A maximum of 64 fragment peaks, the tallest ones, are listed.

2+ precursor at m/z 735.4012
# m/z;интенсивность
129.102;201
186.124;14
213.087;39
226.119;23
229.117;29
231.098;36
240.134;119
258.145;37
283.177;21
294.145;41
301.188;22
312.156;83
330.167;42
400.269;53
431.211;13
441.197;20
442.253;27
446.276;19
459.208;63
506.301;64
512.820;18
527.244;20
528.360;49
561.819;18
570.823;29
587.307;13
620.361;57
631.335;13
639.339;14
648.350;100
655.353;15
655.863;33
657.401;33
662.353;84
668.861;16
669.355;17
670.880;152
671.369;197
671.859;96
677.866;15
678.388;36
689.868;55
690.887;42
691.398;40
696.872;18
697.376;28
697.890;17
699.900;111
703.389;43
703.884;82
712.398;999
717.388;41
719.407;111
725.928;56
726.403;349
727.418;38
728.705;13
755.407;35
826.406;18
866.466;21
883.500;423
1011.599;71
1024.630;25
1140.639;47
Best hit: ETVEKPEEKPRK (confident)
PTMs: none
Monoisotopic mass: 1468.7886 Da
Mass error: -0.5 ppm
Intensity explained: 42%
Bond coverage: 9 of 11
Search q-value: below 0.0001
Protein: Protein PRRC2C (Prrc2c, Q3TLH4)
Protein positions: 933-944
Annotated peaks: y1-H2O at 129.10; b2-H2O at 213.09; b2 at 231.10; b3-H2O at 312.16; b3 at 330.17; y3 at 400.27; b4-H2O at 441.20; y7(2+) at 442.25; b4 at 459.21; y8(2+) at 506.30; y4 at 528.36; y9-H2O(2+) at 561.82; y9(2+) at 570.82; b5 at 587.31; y10(2+) at 620.36; y5 at 657.40; b11(2+) at 662.35; y11(2+) at 670.88; prec-H2O(2+) at 726.40; y7-NH3 at 866.47; y7 at 883.50; y8 at 1011.60; y9 at 1140.64

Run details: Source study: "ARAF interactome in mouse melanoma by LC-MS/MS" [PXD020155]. Organism of origin: Mus musculus. Sample conditions: strain: NRAS-mutated mouse melanoma cells; material: cultured melanoma cells; medium: HAM F-12 with 10% fetal bovine serum; extract: anti-ARAF immunoprecipitation, on-bead tryptic digest. Digestion protease: trypsin. Spectra were acquired by HCD fragmentation; the instrument was Q Exactive HF-X.